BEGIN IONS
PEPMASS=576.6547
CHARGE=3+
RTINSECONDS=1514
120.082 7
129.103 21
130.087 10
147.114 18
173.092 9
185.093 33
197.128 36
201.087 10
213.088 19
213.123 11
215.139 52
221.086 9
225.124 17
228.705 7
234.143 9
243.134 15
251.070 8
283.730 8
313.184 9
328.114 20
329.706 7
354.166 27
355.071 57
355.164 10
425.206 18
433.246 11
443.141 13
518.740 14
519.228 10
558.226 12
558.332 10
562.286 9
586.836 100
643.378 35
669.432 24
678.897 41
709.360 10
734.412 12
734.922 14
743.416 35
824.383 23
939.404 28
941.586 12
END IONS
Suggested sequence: EIEALGSSSGKPSKPIK, 99%
Formula: C75H130N20O26; Calculated monoisotopic mass: 1726.9465 Da; Backbone bonds with an ion: 8 of 16; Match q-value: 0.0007
Assignments:
586.836: y12(2+)
215.139: a2
678.897: y14(2+)
743.416: y15(2+)
643.378: y13(2+)
185.093: int PS
354.166: b3-18
669.432: y6
129.103: y1-18
425.206: b4-18
147.114: y1
225.124: b2-18
243.134: b2
734.412: y15-18(2+)
941.586: y9
130.087: y1-17
558.332: y11(2+)
201.087: int EA
173.092: int EA-28
Probable co-eluting peptide: DPDDFEAQSK, charge 2, m/z 576.25; its peaks: b2 213.088, y2 234.143, b3 328.114, b4 443.141, y5 562.286, y7 824.383, y8 939.404

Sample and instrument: Species in the dataset: Lathyrus oleraceus and Aspergillus oryzae RIB40. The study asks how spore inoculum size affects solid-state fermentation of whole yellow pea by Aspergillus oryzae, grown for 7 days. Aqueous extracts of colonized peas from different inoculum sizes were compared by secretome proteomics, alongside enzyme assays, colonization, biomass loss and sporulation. Experimental condition: material: aqueous extract of colonized pea; time: 7 days; medium: whole yellow pea (solid-state fermentation). Protease used: trypsin. The measurements were made on Orbitrap Exploris 480.